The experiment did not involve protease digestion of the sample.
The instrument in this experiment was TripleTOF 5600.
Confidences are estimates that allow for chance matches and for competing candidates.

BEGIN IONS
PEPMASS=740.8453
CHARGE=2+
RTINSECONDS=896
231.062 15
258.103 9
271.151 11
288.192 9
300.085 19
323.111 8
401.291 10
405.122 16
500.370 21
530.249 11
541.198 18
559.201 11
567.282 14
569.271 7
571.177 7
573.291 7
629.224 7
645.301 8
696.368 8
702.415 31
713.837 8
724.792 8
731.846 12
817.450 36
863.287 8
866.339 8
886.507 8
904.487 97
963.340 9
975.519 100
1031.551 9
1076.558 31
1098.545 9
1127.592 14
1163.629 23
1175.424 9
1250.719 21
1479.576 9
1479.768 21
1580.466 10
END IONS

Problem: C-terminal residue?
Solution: Arginine, symbol R.

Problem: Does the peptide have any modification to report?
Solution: None.

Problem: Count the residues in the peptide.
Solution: Its length is 14 residues.

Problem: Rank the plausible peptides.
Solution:
  DDSSTASDSDVLIR [0.99]

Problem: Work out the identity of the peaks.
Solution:
m/z 975.519: y9
m/z 904.487: y8
m/z 817.450: y7
m/z 1076.558: y10
m/z 702.415: y6
m/z 1163.629: y11
m/z 500.370: y4
m/z 300.085: b3-H2O
m/z 405.122: b4
m/z 231.062: b2
m/z 731.846: precursor-H2O^2
m/z 559.201: b6-H2O
m/z 530.249: y10-NH3^2
m/z 401.291: y3
m/z 288.192: y2
m/z 1175.424: b12-H2O
m/z 963.340: b10-H2O
m/z 866.339: b9
m/z 573.291: y11-H2O^2

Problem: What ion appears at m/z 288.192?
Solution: The peak at m/z 288.192 is y2: the last 2 residues (IR), charge 1+.

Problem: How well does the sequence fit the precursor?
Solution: Error in ppm: +4.8 (calculated m/z 740.8417).

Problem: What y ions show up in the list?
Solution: y2, y3, y4, y6, y7, y8, y9, y10 and y11.